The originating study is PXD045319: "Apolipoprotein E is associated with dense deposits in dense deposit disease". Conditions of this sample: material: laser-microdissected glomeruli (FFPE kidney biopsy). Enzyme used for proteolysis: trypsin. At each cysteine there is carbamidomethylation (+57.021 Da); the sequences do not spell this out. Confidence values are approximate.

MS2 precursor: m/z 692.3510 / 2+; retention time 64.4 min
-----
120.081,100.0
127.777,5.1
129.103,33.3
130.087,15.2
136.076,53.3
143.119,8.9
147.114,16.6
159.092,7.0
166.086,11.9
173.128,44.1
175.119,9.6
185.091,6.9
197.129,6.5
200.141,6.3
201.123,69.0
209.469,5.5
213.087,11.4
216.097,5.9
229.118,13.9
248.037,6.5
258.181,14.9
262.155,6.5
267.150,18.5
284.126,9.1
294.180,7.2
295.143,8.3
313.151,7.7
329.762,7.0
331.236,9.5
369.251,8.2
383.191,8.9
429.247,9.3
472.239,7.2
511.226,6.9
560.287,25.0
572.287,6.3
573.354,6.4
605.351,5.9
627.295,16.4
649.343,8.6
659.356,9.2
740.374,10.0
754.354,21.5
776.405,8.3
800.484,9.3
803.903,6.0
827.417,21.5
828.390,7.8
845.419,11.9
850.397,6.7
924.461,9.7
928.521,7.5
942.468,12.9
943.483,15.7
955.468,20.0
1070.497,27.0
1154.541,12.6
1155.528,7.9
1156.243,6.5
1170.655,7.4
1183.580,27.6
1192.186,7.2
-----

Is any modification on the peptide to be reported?
No modifications to list.

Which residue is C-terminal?
Arginine, R.

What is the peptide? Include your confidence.
SILDQSISSFMR
Posterior probability: 0.99

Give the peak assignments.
{"120.081": "imm F", "173.128": "a2", "175.119": "y1", "201.123": "b2", "627.295": "y5", "740.374": "y6", "827.417": "y7", "955.468": "y8", "1070.497": "y9", "1183.580": "y10"}

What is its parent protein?
Sulfotransferase 1C2 (SULT1C2, O00338), residues 247 to 258.

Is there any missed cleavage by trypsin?
No, none.